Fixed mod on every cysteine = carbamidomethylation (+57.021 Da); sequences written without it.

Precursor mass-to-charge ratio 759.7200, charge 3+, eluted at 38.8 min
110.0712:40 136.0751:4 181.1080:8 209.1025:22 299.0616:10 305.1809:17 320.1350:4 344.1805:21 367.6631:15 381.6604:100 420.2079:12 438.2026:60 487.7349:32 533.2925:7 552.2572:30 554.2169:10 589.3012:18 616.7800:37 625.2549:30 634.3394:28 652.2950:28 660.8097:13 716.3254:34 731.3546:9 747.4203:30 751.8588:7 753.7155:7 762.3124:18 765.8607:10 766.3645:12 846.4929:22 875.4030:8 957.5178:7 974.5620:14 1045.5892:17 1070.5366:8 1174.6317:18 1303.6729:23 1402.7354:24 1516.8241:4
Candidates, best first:
- HAESEAHLVEEAQVITLDGTK [0.90]
Precursor error: +4.3 ppm | Cleavages seen: 16 of 20 | Species: Homo sapiens | Neutral mass: 2276.138 Da
Fragment matches:
ion	m/z
y(3)	305.18
y(4)	420.21
y(5)	533.29
y(6)	634.34
y(7)	747.42
y(8)	846.49
y(10)	1045.59
y(11)	1174.63
y(12)	1303.67
y(13)	1402.74
y(20)++	1070.54
b(2)	209.10
b(5)	554.22
b(6)	625.25
b(7)	762.31
b(7)++	381.66
b(8)	875.40
b(8)++	438.20
b(9)++	487.73
b(10)++	552.26
b(11)++	616.78
b(12)++	652.30
b(13)++	716.33
b(14)++	765.86
y(9)-NH3	957.52
b(3)-H2O	320.14
a(2)	181.11
parent-H2O+++	753.72
immonium H	110.07
b(14)++ 13C	766.36

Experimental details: Derived from Homo sapiens. MS2 fragmentation method: HCD.